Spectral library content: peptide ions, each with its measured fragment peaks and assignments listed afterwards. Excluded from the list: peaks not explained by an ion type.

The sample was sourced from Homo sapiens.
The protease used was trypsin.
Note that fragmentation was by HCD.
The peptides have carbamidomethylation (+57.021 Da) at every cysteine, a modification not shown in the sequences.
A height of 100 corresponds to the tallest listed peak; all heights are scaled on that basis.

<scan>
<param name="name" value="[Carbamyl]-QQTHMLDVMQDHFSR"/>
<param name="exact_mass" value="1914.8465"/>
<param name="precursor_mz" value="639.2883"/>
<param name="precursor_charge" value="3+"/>
<Mz>101.071 104.053 110.071 120.080 144.077 172.071 175.119 211.119 239.114 244.092 260.106 262.151 269.107 283.104 300.130 360.160 370.154 375.135 401.177 409.219 497.217 510.242 521.210 538.235 546.278 652.251 661.305 669.279 772.339 782.357 789.364 880.361 897.389 903.384 920.405 979.430 996.456 1019.470 1134.501 1247.573</Mz>
<intensity>47.6 79.1 100.0 9.4 31.4 59.1 32.9 10.4 34.9 5.7 6.5 31.2 22.4 14.0 20.3 10.9 12.6 6.3 7.1 48.2 11.1 7.9 8.4 17.0 91.7 12.8 89.6 21.3 26.5 9.7 98.5 35.3 56.0 7.1 59.6 17.1 32.7 14.2 19.1 12.7</intensity>
<ion>"Q immonium" "M immonium" "H immonium" "F immonium" "a1" "b1" "y1" "int(TH-28)" "int(TH)" "int(QD)" "int(MQ)" "y2" "int(HM)" "b2-17" "b2" "int(MLD)" "int(THM)" "int(MQD)" "b3" "y3" "int(HMLD)" "y8^2" "b4-17" "b4" "y4" "b5-17" "y5" "b5" "y6-17" "b6" "y6" "b7-17" "b7" "y7-17" "y7" "b8-17" "b8" "y8" "y9" "y10"</ion>
</scan>
Estimated probability: 99%

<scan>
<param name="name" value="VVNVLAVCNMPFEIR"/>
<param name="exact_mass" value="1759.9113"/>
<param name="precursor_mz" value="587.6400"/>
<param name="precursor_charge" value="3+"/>
<Mz>133.043 157.134 171.112 171.149 175.118 185.127 186.124 199.144 214.118 275.081 288.201 313.186 327.201 374.173 412.255 564.309 596.378 644.346 661.365 906.443</Mz>
<intensity>7.1 3.8 7.2 20.2 24.4 4.5 10.9 10.6 18.4 7.9 17.4 18.1 7.3 4.9 6.4 9.3 9.4 5.5 100.0 10.8</intensity>
<ion>"C(cam) immonium" "int(LA-28)" "int(AV)" "a2" "y1" "int(LA)" "int(VN-28)" "b2" "int(VN)" "int(CN)" "y2" "b3" "int(NVL)" "int(PFE)" "b4" "y4" "b6" "y5-17" "y5" "y7"</ion>
</scan>
Estimated probability: 90%

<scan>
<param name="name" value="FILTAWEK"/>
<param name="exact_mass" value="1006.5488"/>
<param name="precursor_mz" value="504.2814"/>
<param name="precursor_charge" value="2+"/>
<Mz>120.081 129.102 130.087 147.113 159.091 233.165 258.122 258.146 261.160 276.155 316.128 359.171 387.165 462.234 472.253 488.213 533.271 634.318 729.393 747.402 860.490</Mz>
<intensity>67.3 3.4 1.8 4.2 6.2 100.0 4.2 5.8 16.8 7.2 4.8 2.6 2.2 11.1 3.3 3.3 11.2 21.6 6.2 53.5 3.0</intensity>
<ion>"F immonium" "y1-18" "y1-17" "y1" "W immonium" "a2" "int(AW)" "y2-18" "b2" "y2" "int(WE)" "int(TAW)" "int(AWE)" "y3" "int(LTAW)" "int(TAWE)" "y4" "y5" "y6-18" "y6" "y7"</ion>
</scan>
Estimated probability: 99%

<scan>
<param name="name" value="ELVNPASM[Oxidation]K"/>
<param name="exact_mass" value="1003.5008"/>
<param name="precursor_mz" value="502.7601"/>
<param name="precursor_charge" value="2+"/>
<Mz>212.103 214.118 215.139 225.123 243.134 275.138 294.148 317.180 323.649 324.192 332.161 342.200 373.180 381.179 388.221 403.164 452.218 485.274 531.258 549.270 599.312 646.288 663.312 698.378 762.382</Mz>
<intensity>3.4 15.0 67.5 12.0 42.2 11.3 4.4 3.3 1.9 13.8 3.2 2.8 2.0 17.4 2.3 2.5 7.8 42.8 3.8 100.0 25.9 6.8 54.4 15.5 35.3</intensity>
<ion>"int(NP)" "int(VN)" "a2" "b2-18" "b2" "y5^2" "y2" "y3-64" "y6-17^2" "b3-18" "y6^2" "b3" "y7-17^2" "y3" "y4-64" "int(PASM[Oxidation])" "y4" "y5-64" "y5-18" "y5" "y6-64" "y6-17" "y6" "y7-64" "y7"</ion>
</scan>
Estimated probability: 99%

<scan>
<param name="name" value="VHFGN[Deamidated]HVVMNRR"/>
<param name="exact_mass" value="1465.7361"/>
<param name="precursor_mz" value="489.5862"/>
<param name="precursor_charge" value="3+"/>
<Mz>110.072 112.087 120.081 175.119 209.140 237.135 257.139 285.135 310.114 347.159 384.205 387.724 409.184 447.740 456.253 456.564 457.181 483.583 505.255 513.768 528.259 533.767 542.277 556.249 559.278 576.305 615.812 658.345 675.374 757.414 774.442</Mz>
<intensity>32.0 1.8 1.6 10.7 14.0 38.2 5.8 5.3 2.4 2.9 4.6 2.9 1.9 7.0 100.0 32.0 6.3 1.8 2.7 8.1 1.6 3.1 20.5 2.6 4.2 2.4 48.8 8.9 4.9 4.8 2.1</intensity>
<ion>"H immonium" "R-17 immonium" "F immonium" "y1" "a2" "b2" "int(HF-28)" "int(HF)" "int(GN[Deamidated]H)" "b6^2" "b3" "y6^2" "int(GN[Deamidated]HV)" "y7-17^2" "y7^2" "y11^3" "int(HFGN[Deamidated])" "precursor-18^3" "y8-17^2" "y8^2" "a5" "y9-17^2" "y9^2" "b5" "y4-17" "y4" "y10^2" "y5-17" "y5" "y6-17" "y6"</ion>
</scan>
Estimated probability: 99%